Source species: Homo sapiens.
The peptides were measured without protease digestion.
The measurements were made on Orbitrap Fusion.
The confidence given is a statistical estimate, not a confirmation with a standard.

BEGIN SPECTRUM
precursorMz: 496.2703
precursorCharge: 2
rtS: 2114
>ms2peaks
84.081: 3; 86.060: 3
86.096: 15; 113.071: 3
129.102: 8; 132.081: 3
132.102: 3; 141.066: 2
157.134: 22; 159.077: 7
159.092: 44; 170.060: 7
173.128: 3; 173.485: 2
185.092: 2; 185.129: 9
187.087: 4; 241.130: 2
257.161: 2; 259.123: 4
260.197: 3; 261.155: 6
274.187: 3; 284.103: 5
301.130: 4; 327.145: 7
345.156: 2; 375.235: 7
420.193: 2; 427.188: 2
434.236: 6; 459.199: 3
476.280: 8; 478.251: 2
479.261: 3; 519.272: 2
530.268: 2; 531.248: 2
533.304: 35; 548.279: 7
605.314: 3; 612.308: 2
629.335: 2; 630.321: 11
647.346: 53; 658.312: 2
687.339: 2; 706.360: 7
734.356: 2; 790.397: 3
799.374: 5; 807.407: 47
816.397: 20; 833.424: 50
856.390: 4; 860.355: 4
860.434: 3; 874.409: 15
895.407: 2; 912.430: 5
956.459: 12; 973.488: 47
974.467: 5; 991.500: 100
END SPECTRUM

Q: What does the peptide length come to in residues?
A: The peptide has 9 residues.

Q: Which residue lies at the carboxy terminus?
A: L/I (leucine or isoleucine).

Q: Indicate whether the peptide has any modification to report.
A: The answer is no.

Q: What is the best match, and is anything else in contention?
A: {"AITTESEKL": "99%"}

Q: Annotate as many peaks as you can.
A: 84.081 (Imm-K-NH3), 86.096 (Imm-L/I), 132.102 (y1), 157.134 (a2), 185.129 (b2), 260.197 (y2), 605.314 (y5), 706.360 (y6), 807.407 (y7), 860.434 (b8)
Apparently also in the isolation window: GTWNGTTRV [z=2] - 159.077 (b2), 274.187 (y2), 345.156 (b3), 375.235 (y3), 459.199 (b4), 476.280 (y4), 533.304 (y5), 647.346 (y6), 833.424 (y7)